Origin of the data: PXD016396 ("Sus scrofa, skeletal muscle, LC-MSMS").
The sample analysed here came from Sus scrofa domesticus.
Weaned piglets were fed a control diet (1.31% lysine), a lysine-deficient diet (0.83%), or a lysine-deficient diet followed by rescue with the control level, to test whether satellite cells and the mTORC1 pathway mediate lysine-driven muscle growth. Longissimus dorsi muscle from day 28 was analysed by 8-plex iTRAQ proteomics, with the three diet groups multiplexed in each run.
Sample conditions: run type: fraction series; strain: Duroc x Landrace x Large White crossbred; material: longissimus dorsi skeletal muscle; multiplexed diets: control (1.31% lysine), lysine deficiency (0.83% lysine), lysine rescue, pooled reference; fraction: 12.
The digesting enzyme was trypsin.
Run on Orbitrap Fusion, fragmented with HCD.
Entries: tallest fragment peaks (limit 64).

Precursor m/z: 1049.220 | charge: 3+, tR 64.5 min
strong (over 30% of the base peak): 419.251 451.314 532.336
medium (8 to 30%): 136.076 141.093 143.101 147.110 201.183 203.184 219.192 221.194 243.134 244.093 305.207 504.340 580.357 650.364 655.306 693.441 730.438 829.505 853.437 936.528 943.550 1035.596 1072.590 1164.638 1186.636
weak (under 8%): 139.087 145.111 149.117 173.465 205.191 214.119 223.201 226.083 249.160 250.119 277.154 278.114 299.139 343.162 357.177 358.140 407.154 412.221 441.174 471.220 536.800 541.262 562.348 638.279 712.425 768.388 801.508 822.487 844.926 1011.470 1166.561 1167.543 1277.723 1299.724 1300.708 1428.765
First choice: [iTRAQ8plex]-NIPTVNENLENYYLEVNELEK[iTRAQ8plex] (secure, 99%)
Calculated monoisotopic mass: 3144.6440 Da
Order not shown by the fragments: P3-T4, N11-Y13
Peak labels:
136.076: imm. Y
214.119: internal-VN
226.083: internal-NE-H2O
243.134: internal-LE
244.093: internal-NE
249.160: internal-YL-CO
250.119: internal-NY-CO
277.154: internal-YL
278.114: internal-NY
343.162: internal-VNE
357.177: internal-ENL
407.154: internal-ENY
412.221: internal-PTVN
419.251: b1
441.174: internal-NYY
451.314: y1
471.220: internal-NENL
504.340: a2
532.336: b2
541.262: internal-PTVNE
562.348: y2-H2O
580.357: y2
655.306: internal-PTVNEN
693.441: y3
712.425: b4-H2O
730.438: b4
801.508: a5
822.487: y4
829.505: b5
936.528: y5
943.550: b6
1035.596: y6
1072.590: b7
1164.638: y7
1186.636: b8
1277.723: y8
1299.724: b9
1428.765: b10